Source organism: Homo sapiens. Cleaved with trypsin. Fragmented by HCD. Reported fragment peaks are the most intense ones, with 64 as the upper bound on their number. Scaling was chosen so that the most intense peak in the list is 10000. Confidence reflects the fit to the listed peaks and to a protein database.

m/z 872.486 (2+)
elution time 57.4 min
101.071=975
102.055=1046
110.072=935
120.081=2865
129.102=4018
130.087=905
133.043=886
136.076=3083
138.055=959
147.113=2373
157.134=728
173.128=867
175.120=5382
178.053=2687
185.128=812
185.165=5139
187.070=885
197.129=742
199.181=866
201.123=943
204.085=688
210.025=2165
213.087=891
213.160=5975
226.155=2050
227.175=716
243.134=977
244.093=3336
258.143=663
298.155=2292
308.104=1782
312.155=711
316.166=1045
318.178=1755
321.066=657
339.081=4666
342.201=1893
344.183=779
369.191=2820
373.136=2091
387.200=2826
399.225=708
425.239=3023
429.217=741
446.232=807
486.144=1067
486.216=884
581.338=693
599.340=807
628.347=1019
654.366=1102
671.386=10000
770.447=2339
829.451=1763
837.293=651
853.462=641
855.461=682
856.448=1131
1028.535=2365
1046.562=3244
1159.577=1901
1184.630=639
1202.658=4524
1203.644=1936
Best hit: VLETVGVFEVPKQNGK
Estimated confidence: 0.99
Other possibilities: n/a
Modifications: none; Calculated mass: 1742.9567 Da; Bond coverage: 10 of 15; Protein: Polymerase delta-interacting protein 2 (POLDIP2, Q9Y2S7); Protein positions: 61-76; Taxon: Homo sapiens; Neutral mass: 1742.957 Da; Order not shown by the fragments: V1-L2, T4-V5, F8-E9, P11-K12, N14-G15
Annotated peaks: y1 at 147.113 | y3 at 318.178 | y4 at 446.232 | y6 at 671.386 | y7 at 770.447 | y9 at 1046.562 | y11 at 1202.658 | b2 at 213.160 | b3 at 342.201 | b6 at 599.340 | y1-H2O at 129.102 | y1-NH3 at 130.087 | y4-NH3 at 429.217 | y6-NH3 at 654.366 | y9-H2O at 1028.535 | y11-H2O at 1184.630 | b4-H2O at 425.239 | b6-H2O at 581.338 | a2 at 185.165 | int. TV-CO at 173.128 | int. VP at 197.129 | int. TV at 201.123 | int. PK at 226.155 | int. LE at 243.134 | int. TVG at 258.143 | int. LET at 344.183 | Q immonium at 101.071 | E immonium at 102.055 | F immonium at 120.081